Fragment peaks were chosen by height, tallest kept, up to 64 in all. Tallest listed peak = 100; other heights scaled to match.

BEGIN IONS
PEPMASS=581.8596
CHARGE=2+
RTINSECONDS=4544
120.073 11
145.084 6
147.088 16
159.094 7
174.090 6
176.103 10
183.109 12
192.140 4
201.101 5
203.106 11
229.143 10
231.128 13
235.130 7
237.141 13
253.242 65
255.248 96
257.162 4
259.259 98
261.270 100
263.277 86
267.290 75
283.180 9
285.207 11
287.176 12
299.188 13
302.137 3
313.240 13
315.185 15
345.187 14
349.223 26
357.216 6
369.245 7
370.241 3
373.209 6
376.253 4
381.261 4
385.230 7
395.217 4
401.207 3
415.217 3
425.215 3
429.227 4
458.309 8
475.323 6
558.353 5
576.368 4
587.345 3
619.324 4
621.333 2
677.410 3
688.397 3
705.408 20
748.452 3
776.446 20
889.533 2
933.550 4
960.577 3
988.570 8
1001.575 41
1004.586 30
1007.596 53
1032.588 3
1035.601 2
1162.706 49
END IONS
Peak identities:
458.309 y4
587.345 y5
688.397 y6
376.253 b1
475.323 b2
576.368 b3
705.408 b4
776.446 b5
889.533 b6
257.162 y2-NH3
370.241 y3-NH3
385.230 y7-H2O^2
558.353 b3-H2O
748.452 a5
1162.706 precursor
Assignment: [+304.2071]-AVTEAIVR 85%
Calculated monoisotopic mass: 1161.7042 Da; Mass error: +0.4 ppm; Intensity explained: 13%; Cleavages seen: 6 of 7; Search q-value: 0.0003; Precursor neutral mass: 1161.705 Da; Cleavage: one end was not made by the enzyme

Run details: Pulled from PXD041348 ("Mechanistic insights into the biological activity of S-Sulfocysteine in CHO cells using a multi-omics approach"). Species sampled: Cricetulus griseus. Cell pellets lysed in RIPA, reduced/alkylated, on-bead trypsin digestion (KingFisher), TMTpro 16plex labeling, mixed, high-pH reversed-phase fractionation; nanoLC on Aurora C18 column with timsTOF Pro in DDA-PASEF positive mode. Conditions of this sample: run type: fraction series; strain: CHO-K1 GS; material: cells; extract: tryptic peptides, high pH reversed-phase fraction; fraction: fraction 2. For digestion, trypsin was used. Mass spectrometer: timsTOF Pro.